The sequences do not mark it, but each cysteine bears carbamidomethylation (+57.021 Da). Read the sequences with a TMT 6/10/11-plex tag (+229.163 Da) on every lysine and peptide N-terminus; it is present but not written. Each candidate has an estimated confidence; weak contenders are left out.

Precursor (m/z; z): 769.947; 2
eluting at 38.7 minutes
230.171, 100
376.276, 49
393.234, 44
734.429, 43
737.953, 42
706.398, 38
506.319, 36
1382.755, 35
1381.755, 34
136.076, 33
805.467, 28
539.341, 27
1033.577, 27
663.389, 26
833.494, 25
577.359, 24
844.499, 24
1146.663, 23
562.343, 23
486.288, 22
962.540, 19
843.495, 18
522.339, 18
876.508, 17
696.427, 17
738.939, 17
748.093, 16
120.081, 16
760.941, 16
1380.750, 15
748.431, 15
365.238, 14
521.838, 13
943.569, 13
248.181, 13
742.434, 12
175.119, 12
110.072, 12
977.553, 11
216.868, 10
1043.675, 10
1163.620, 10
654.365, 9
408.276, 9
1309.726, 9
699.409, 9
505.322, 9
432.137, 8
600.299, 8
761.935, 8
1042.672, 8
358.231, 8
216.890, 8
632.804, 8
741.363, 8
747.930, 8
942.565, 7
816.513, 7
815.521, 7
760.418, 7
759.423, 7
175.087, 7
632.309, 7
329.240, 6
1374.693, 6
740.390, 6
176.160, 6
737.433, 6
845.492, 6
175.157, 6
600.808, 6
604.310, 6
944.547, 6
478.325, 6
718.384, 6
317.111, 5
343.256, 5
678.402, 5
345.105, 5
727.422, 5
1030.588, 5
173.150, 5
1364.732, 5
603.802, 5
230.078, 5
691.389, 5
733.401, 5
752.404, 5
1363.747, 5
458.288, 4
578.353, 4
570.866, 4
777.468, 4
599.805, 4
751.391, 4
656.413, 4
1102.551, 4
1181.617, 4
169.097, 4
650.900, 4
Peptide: YLAEVATGEK
Estimated confidence: near certain, 99%
Modifications: only the fixed ones | Monoisotopic mass: 1537.8758 Da | Matched intensity: 46% | Backbone bonds with an ion: 9 of 9 | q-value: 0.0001 | Neutral mass: 1537.879 Da | Residues the ladder does not order: none
Peak identities: 136.08 -> Imm-Y | 230.17 -> whole tag | 365.24 -> a1 | 376.28 -> y1 | 393.23 -> b1 | 478.33 -> a2 | 505.32 -> y2 | 506.32 -> b2 | 562.34 -> y3 | 577.36 -> b3 | 663.39 -> y4 | 678.40 -> a4 | 706.40 -> b4 | 734.43 -> y5 | 760.94 -> precursor-H2O²⁺ | 805.47 -> b5 | 833.49 -> y6 | 876.51 -> b6 | 962.54 -> y7 | 977.55 -> b7 | 1033.58 -> y8 | 1146.66 -> y9 | 1163.62 -> b9

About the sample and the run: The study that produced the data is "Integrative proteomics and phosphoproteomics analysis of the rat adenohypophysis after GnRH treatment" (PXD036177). The material is from Rattus norvegicus. Proteins were subjected to digestion with trypsin. Instrument: Q Exactive HF (fragmentation by HCD).